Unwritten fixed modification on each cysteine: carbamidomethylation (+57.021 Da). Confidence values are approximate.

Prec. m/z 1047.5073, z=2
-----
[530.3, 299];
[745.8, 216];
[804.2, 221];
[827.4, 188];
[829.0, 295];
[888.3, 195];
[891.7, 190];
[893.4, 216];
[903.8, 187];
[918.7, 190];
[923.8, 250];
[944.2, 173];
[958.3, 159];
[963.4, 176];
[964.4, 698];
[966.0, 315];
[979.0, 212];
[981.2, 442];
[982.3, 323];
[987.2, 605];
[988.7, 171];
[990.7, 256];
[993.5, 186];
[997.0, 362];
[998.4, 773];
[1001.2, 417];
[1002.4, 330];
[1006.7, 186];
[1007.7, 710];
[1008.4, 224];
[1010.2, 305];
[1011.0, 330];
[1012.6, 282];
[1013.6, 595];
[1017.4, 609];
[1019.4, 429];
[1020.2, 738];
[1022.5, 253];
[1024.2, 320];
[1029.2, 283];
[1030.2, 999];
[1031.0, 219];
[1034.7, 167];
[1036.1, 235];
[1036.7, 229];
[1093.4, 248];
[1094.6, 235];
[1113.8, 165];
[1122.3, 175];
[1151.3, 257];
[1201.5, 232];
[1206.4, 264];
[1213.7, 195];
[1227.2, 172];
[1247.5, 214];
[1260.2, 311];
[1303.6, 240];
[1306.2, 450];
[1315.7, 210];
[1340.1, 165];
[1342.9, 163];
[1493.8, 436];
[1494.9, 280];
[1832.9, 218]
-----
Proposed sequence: LADAMVTWIEAWDMLNSK
P(correct): 90%
Lower-ranked matches: none found
Formula: C94H144N22O28S2
Measured neutral mass: 2093.000 Da
Order taken from the database: L1-V6, T7-W8, W12-K18
Fragment matches: 888.3 is b8, 893.4 is y7, 964.4 is y8, 1001.2 is b9, 1093.4 is y9, 1201.5 is b11, 1206.4 is y10, 1493.8 is y12, 1494.9 is y12 M+1

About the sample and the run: The proteins were cleaved with trypsin. How were the ions fragmented? By CID. Fragment masses are of low resolution, good to about 0.5 m/z.